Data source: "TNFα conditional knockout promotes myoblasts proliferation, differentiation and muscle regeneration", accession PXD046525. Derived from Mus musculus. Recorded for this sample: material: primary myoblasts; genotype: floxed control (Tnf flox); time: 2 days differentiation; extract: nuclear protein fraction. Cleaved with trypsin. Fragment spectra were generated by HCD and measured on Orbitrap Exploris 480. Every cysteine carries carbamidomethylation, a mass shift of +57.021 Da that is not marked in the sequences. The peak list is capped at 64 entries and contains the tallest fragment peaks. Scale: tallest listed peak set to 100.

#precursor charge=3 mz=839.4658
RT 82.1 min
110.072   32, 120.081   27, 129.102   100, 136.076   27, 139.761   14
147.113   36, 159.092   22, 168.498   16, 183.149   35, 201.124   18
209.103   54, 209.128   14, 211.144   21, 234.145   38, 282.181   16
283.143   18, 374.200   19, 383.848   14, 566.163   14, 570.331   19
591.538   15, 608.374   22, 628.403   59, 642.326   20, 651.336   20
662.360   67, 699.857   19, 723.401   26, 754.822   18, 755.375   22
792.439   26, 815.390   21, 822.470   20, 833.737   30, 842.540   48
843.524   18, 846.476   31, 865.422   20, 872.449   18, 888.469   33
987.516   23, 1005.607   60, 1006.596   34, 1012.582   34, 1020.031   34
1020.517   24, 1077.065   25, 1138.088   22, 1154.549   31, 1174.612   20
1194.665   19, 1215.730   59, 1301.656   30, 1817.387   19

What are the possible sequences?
{"KLWLEAMDGKEPIYTLPAIISK": "99%"}

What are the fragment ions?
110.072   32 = n/a, 120.081   27 = n/a, 129.102   100 = y1-H2O, 136.076   27 = imm. Y, 139.761   14 = n/a
147.113   36 = y1, 159.092   22 = imm. W, 168.498   16 = n/a, 183.149   35 = internal PI-CO, 201.124   18 = internal IS
209.103   54 = n/a, 209.128   14 = n/a, 211.144   21 = internal PI, 234.145   38 = y2, 282.181   16 = internal LPA
283.143   18 = n/a, 374.200   19 = n/a, 383.848   14 = n/a, 566.163   14 = n/a, 570.331   19 = n/a
591.538   15 = n/a, 608.374   22 = y11++, 628.403   59 = y6, 642.326   20 = b11-H2O++, 651.336   20 = b11++
662.360   67 = n/a, 699.857   19 = b12++, 723.401   26 = n/a, 754.822   18 = n/a, 755.375   22 = n/a
792.439   26 = n/a, 815.390   21 = n/a, 822.470   20 = n/a, 833.737   30 = n/a, 842.540   48 = y8
843.524   18 = n/a, 846.476   31 = n/a, 865.422   20 = n/a, 872.449   18 = n/a, 888.469   33 = b15++
987.516   23 = b8, 1005.607   60 = y9, 1006.596   34 = n/a, 1012.582   34 = n/a, 1020.031   34 = b18-H2O++
1020.517   24 = b18-NH3++, 1077.065   25 = b19-NH3++, 1138.088   22 = y20++, 1154.549   31 = n/a, 1174.612   20 = n/a
1194.665   19 = y21++, 1215.730   59 = y11, 1301.656   30 = b11, 1817.387   19 = n/a